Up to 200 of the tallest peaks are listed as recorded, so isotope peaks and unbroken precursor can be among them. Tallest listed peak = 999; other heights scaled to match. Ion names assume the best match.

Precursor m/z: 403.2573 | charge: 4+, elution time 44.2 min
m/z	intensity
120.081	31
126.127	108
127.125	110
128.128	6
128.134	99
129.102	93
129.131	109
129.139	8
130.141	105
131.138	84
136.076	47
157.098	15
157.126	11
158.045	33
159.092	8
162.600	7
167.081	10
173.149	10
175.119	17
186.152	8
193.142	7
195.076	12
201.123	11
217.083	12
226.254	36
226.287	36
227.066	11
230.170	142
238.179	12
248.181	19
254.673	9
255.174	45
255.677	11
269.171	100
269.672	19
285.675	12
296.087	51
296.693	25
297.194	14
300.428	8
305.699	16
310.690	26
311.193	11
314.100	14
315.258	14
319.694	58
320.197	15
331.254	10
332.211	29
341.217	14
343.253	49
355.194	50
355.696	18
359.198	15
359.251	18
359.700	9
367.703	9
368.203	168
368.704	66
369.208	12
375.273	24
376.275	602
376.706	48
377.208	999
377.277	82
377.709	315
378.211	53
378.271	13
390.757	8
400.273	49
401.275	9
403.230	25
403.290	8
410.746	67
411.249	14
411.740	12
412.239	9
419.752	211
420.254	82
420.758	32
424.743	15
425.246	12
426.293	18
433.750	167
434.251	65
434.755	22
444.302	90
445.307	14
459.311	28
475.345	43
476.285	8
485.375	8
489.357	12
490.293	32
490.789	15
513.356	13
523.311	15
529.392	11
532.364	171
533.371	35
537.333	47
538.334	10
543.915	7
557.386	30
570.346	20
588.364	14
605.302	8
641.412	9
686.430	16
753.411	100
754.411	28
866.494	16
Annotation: y1+ = 376.275; y2+ = 475.345; y2++ = 238.179; y3+ = 532.364; b1+ = 343.253; b2+ = 400.273; b3+ = 537.333; b3++ = 269.171; b4++ = 319.694; b5+ = 753.411; b5++ = 377.208; b6+ = 866.494; b6++ = 433.750; b7++ = 490.293; y1-NH3+ = 359.251; b4-H2O++ = 310.690; b5-H2O++ = 368.203; b6-H2O++ = 424.743; a1+ = 315.258; int(VG-CO) = 129.102; int(VG) = 157.098; int(TD) = 217.083; whole tag = 230.170; reporter = 126.127; reporter = 127.125; reporter = 128.128; reporter = 128.134; reporter = 129.131; reporter = 129.139; reporter = 130.141; reporter = 131.138; b3++ M+1 = 269.672; b4-H2O++ M+1 = 311.193; b4++ M+1 = 320.197; b5-H2O++ M+1 = 368.704; b5-H2O++ M+2 = 369.208; y1+ M+1 = 377.277; b5++ M+1 = 377.709; b5++ M+2 = 378.211; b2+ M+1 = 401.275; b6-H2O++ M+1 = 425.246; b6++ M+1 = 434.251; b6++ M+2 = 434.755; y3+ M+1 = 533.371; b3+ M+1 = 538.334; b5+ M+1 = 754.411
Call: (+229.16)-LGHTDILVGVK(+229.16)
Conf.: confident, 99%
PTMs: a TMT 6/10/11-plex tag on the N-terminus and a TMT 6/10/11-plex tag on K11
Molecular formula: C68[13C]8H130N16[15N]2O19
Theoretical neutral mass: 1608.9969 Da
Precursor mass error: +2.0 ppm
Protein match: Exosome complex component RRP42 (EXOSC7, Q15024)
Taxon: Homo sapiens
Order taken from the database: none

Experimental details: Sample species: Homo sapiens. Sample conditions: strain: SaOS-2; material: osteosarcoma cells; tmt mix: MST4 overexpression and empty vector control, three replicates each. Proteins were cut into peptides with trypsin. Which instrument and fragmentation? Orbitrap Fusion and HCD.